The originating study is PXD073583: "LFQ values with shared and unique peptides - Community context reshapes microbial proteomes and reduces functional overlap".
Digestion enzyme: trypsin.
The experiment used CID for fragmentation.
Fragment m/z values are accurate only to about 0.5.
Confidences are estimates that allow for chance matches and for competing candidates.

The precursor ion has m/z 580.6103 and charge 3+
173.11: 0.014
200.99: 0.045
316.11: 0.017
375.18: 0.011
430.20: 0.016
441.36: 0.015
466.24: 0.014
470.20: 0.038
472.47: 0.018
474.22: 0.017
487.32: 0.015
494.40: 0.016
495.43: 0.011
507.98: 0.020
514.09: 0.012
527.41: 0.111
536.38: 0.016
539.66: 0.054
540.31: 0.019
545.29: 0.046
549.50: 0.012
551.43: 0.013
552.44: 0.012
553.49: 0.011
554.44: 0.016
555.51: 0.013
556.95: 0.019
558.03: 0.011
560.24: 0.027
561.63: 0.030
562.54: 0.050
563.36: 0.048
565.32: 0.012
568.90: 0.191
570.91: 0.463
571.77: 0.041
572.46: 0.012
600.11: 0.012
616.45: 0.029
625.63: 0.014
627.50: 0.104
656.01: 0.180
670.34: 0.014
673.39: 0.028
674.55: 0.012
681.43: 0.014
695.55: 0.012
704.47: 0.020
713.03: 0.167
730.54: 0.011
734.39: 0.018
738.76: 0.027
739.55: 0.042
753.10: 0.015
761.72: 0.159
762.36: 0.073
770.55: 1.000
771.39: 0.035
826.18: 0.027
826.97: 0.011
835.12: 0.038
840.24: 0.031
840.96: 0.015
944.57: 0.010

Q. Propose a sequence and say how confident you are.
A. AEDNGLSGDSLTNYKR
Reliability: very high

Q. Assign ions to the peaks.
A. b2 (200.99), y9++ (527.41), y10++ (570.91), y11++ (627.50), y12++ (656.01), y13++ (713.03), y14-H2O++ or y14-NH3++ (761.72), y14++ (770.55), y15++ (835.12)

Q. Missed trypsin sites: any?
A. 1 altogether: after K15.

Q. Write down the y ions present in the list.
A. y9, y10, y11, y12, y13, y14 and y15.